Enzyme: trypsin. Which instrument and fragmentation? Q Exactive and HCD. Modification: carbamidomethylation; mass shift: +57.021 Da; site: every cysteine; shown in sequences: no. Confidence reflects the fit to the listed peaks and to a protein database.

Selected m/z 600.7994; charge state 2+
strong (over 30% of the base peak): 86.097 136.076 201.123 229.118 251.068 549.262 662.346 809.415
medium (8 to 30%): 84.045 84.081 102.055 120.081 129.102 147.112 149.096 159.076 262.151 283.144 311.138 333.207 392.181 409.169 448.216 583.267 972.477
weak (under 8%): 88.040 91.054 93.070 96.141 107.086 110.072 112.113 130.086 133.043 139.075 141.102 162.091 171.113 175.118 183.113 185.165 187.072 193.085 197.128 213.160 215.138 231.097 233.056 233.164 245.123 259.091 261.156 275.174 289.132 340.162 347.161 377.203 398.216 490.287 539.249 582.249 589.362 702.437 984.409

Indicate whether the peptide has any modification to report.
No, none.

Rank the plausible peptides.
DIYFITGESR
Confidence in the match: very high, 99%

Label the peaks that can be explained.
136.076 [imm Y] | 201.123 [a2] | 86.097 [imm L/I] | 662.346 [y6] | 549.262 [y5] | 229.118 [b2] | 809.415 [y7] | 972.477 [y8] | 283.144 [internal YF-CO] | 262.151 [y2] | 120.081 [imm F] | 392.181 [b3] | 448.216 [y4] | 311.138 [internal YF] | 102.055 [imm E] | 159.076 [internal TG] | 84.045 [imm E-H2O] | 175.118 [y1] | 187.072 [internal GE] | 215.138 [internal IT] | 539.249 [b4] | 88.040 [a1] | 197.128 [internal IT-H2O] | 245.123 [y2-NH3]

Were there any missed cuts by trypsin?
The peptide contains none.

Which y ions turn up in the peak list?
y1, y2, y4, y5, y6, y7 and y8.

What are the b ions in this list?
b2, b3 and b4.